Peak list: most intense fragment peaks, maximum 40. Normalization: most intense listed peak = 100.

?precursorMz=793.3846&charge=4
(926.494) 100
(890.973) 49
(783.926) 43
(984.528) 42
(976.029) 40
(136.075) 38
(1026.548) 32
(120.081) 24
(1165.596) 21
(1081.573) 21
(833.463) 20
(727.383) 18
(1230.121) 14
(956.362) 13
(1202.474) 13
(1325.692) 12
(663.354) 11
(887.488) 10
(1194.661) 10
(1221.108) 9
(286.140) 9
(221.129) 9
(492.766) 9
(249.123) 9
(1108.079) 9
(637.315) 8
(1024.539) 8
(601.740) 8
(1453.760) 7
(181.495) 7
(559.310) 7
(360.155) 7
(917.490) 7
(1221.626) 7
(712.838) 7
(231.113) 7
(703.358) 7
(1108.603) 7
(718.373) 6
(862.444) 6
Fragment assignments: 559.310 = y5, 887.488 = y8, 1081.573 = y10, 1194.661 = y11, 1325.692 = y12, 663.354 = y12++, 1453.760 = y13, 727.383 = y13++, 783.926 = y14++, 833.463 = y15++, 890.973 = y16++, 926.494 = y17++, 976.029 = y18++, 1026.548 = y19++, 1108.079 = y20++, 1165.596 = y21++, 1230.121 = y22++, 249.123 = b2, 956.362 = b8, 718.373 = y13-H2O++, 917.490 = y17-H2O++, 1221.108 = y22-H2O++, 231.113 = b2-H2O, 360.155 = b3-H2O, 1202.474 = b10-H2O, 221.129 = a2, 286.140 = int. VAD, 120.081 = immonium F, 136.075 = immonium Y
Ranking:
1. FTENGYEDYTVADVLQMLGHATRPSIDK [firm]
Formula: C139H212N36O47S
Theoretical neutral mass: 3169.5026 Da
Bond coverage: 16 of 27
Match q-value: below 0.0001
Neutral mass: 3169.509 Da
Order taken from the database: F1-T2, E3-Y6, G19-H20, A21-R23, P24-K28

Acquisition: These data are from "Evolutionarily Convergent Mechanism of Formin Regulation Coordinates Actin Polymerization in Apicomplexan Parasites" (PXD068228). Sample organism: Toxoplasma gondii ME49. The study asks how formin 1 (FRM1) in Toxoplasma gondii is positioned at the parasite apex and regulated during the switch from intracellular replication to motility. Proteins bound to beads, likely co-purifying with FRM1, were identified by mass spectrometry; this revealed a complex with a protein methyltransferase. Sample conditions: strain: ME49; extract: in-gel tryptic digest. The protein sample was treated with trypsin for digestion. Data were collected on Orbitrap Eclipse.